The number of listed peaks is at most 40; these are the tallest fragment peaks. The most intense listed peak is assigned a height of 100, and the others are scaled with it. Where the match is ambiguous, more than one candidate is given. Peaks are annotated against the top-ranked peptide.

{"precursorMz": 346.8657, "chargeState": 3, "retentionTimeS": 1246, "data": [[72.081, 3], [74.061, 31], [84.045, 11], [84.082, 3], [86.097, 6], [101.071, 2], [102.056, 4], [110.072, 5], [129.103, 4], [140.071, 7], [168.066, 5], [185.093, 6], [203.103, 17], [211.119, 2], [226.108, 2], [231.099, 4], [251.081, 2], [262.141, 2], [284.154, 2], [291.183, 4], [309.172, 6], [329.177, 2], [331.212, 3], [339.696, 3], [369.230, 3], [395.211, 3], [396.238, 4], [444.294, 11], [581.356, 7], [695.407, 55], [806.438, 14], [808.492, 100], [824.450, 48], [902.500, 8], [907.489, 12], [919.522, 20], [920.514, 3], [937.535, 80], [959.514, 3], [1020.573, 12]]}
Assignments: y_7 808.49, y_8 937.54, a_1 74.06, y_8-H2O 919.52, a_2 203.10, b_8 907.49, y_4 444.29, immonium E-H2O 84.05, y_5 581.36, immonium L/I 86.10, immonium H 110.07, b_2 231.10, y_7-NH3²⁺ 396.24, y_5²⁺ 291.18, immonium E 102.06, y_6²⁺ 369.23, y_8-NH3 920.51, immonium V 72.08
Peptide candidates:
  TEARHGVRI (confidence 0.50)
  TEARHRVAV (confidence 0.45)

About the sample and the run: The sample analysed here came from Homo sapiens. Recorded for this sample: extract: MHC class I immunoprecipitated peptides. A protease was not used on the sample before the peptides were measured. Acquired on orbitrap.